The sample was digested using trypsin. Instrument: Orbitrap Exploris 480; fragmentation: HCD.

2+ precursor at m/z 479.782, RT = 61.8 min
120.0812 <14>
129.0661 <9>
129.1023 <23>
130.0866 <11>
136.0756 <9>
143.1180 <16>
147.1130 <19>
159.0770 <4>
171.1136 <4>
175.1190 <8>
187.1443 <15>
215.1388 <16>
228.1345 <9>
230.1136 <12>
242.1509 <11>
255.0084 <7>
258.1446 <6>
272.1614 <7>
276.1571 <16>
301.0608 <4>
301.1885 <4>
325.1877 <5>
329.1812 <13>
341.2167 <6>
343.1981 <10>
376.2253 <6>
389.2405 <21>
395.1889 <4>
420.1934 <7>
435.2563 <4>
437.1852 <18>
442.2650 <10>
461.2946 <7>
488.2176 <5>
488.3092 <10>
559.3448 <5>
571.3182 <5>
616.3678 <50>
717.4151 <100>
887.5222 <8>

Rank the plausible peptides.
AGITGAVLEK (confidence 99%)

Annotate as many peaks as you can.
129.0661: b2, 129.1023: y1-H2O, 130.0866: y1-NH3, 143.1180: GI-CO internal, 147.1130: y1, 159.0770: TG internal, 171.1136: GI internal, 187.1443: IT-CO internal, 215.1388: IT internal, 228.1345: GAV internal, 230.1136: TGA internal, 242.1509: b3, 258.1446: y2-H2O, 272.1614: GIT internal, 276.1571: y2, 325.1877: b4-H2O, 329.1812: GITG internal, 341.2167: GAVL internal, 343.1981: b4, 389.2405: y3, 435.2563: y9-H2O++, 488.3092: y4, 559.3448: y5, 616.3678: y6, 717.4151: y7, 887.5222: y9